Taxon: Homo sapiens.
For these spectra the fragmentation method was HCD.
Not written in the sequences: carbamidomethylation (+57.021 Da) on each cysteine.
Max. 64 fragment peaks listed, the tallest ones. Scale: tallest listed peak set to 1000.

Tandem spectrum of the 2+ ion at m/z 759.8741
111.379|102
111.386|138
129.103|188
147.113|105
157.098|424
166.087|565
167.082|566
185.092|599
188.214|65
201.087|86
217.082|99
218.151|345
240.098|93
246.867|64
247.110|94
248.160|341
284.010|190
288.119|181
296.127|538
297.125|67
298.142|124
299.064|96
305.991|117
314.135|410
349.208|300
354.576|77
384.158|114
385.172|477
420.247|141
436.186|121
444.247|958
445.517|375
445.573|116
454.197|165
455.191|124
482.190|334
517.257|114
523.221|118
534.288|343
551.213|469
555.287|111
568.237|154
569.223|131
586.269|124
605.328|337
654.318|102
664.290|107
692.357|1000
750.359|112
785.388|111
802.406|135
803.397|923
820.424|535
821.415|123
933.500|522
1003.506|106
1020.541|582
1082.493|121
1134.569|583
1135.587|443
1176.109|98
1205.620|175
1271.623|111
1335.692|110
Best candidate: PSEANSIQSANATTK (0.99)
Modifications: none
Theoretical neutral mass: 1517.7322 Da
Share of listed intensity explained: 62%
Bond coverage: 13 of 14
Protein: RING1 and YY1-binding protein (RYBP, Q8N488)
Protein positions: 122-136
Protein's organism: Homo sapiens
Assignments:
mz,ion
147.113,y1
248.160,y2
349.208,y3
420.247,y4
534.288,y5
605.328,y6
692.357,y7
820.424,y8
933.500,y9
1020.541,y10
1134.569,y11
1205.620,y12
185.092,b2
314.135,b3
385.172,b4
129.103,y1-18
517.257,y5-17
802.406,y8-18
803.397,y8-17
1003.506,y10-17
167.082,b2-18
296.127,b3-18
482.190,b5-17
568.237,b6-18
569.223,b6-17
157.098,a2
201.087,internal EA
217.082,internal SE
288.119,internal SEA